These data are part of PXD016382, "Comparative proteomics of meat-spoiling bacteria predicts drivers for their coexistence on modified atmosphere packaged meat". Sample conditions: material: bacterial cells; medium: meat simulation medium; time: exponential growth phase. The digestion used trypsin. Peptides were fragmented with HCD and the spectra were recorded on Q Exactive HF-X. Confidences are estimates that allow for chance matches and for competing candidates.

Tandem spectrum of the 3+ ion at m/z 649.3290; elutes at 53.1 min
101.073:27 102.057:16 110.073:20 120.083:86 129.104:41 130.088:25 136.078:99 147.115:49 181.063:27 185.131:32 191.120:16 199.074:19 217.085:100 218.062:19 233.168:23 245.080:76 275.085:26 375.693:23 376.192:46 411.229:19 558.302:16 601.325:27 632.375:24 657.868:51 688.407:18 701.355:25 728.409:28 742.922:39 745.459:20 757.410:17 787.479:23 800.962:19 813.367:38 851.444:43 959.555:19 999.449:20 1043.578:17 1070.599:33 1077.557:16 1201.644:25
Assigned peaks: 147.115 -> y1 +K, 632.375 -> y6, 745.459 -> y7 +I, 1070.599 -> y10 +STH, 1201.644 -> y11 +M, 601.325 -> y11++, 657.868 -> y12++ +L, 742.922 -> y14++ +GI, 851.444 -> y16++ +GC(cam), 245.080 -> b2 +DE, 129.104 -> y1-H2O, 130.088 -> y1-NH3, 217.085 -> a2, 185.131 -> int LA, 218.062 -> int GC(cam), 275.085 -> int GC(cam)G, 102.057 -> immonium E, 110.073 -> immonium H
ID: DEGC(cam)GILMSTHILATAEK (90%)
Modifications: carbamidomethylation on C4
Formula: C81H136N22O29S2
Share of listed intensity explained: 51%
Backbone bonds with an ion: 8 of 17
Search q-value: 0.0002
Observed mass: 1944.965 Da
Residues whose order the peaks leave open: D1-E2, G3-C4, G5-I6, S9-H11, L13-E17